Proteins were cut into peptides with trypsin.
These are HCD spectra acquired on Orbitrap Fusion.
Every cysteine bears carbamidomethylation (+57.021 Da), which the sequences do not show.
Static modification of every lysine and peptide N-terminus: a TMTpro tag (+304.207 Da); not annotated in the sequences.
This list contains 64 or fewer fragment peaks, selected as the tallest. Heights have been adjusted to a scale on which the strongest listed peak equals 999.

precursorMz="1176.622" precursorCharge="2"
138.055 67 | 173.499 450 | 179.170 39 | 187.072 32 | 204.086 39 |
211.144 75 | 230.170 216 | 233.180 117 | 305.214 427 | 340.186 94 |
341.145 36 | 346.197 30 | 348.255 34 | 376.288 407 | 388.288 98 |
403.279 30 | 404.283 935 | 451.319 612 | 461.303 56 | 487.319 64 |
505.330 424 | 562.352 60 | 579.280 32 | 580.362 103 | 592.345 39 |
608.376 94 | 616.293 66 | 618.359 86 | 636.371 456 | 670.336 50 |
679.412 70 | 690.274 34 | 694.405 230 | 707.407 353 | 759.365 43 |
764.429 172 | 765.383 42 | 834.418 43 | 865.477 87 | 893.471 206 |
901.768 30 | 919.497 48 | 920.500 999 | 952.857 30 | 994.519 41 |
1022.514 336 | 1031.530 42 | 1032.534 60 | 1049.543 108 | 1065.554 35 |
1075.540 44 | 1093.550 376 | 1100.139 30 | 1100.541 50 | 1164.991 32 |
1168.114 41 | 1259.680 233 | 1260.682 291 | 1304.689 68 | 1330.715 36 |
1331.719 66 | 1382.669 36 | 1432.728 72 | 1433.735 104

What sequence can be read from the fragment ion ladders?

The precursor, m/z 1176.622 with charge state 2+, has neutral mass 2351.229 Da.

y series, C-terminal end first, starting from the mass of water plus a proton (19.018):
y1 451.319: +432.301 = K(+304.21)
y2 580.362: +129.043 = E
y3 694.405: +114.043 = N
y5 920.500: +226.095 = a gap, perhaps E + P
y6 1049.543: +129.043 = E
y8 1259.680: +210.137 = a gap, perhaps L/I + P
y9 1330.715: +71.035 = A
The gap from the last y ion to the whole peptide (MH+) is 1021.52, which corresponds to a gap of unknown composition

The b ions, taken from the N-terminus, build up from a proton (1.007):
b1 404.283: +403.276 = V with the terminal +304.21
b2 505.330: +101.047 = T
b3 636.371: +131.041 = M
b4 707.407: +71.036 = A
b5 764.429: +57.022 = G
b6 893.471: +129.042 = E
b7 1022.514: +129.043 = E
b8 1093.550: +71.036 = A
b(n) 1432.728: +339.178 = a gap of unknown composition

Together the steps give VTMAGEEA{210.137}E{226.095}NEK, with each open stretch written as its mass.

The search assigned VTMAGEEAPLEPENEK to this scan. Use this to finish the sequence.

210.137 Da is PL, whose residues add up to 210.137.
226.095 Da is PE, whose residues add up to 226.095.
Its calculated mass is 2351.218 Da, and the precursor gives 2351.229.

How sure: very likely
Annotation:
| m/z | ion |
|---|---|
| 451.32 | y1 +K |
| 580.36 | y2 +E |
| 694.41 | y3 +N |
| 920.50 | y5 +PE |
| 1049.54 | y6 +E |
| 1259.68 | y8 +PL |
| 1330.72 | y9 +A |
| 404.28 | b1 +V |
| 505.33 | b2 +T |
| 636.37 | b3 +M |
| 707.41 | b4 +A |
| 764.43 | b5 +G |
| 893.47 | b6 +E |
| 1022.51 | b7 +E |
| 1093.55 | b8 +A |
| 1432.73 | b11 +PLE |
| 562.35 | y2-H2O |
| 1031.53 | y6-H2O |
| 487.32 | b2-H2O |
| 618.36 | b3-H2O |
| 1075.54 | b8-H2O |
| 376.29 | a1 |
| 608.38 | a3 |
| 679.41 | a4 |
| 865.48 | a6 |
| 994.52 | a7 |
| 1065.55 | a8 |
| 187.07 | int GE |
| 211.14 | int PL |
| 340.19 | int PLE |
| 341.15 | int PEN |
| 305.21 | tag ion |
| 1260.68 | y8+i |
| 1433.74 | b11+i |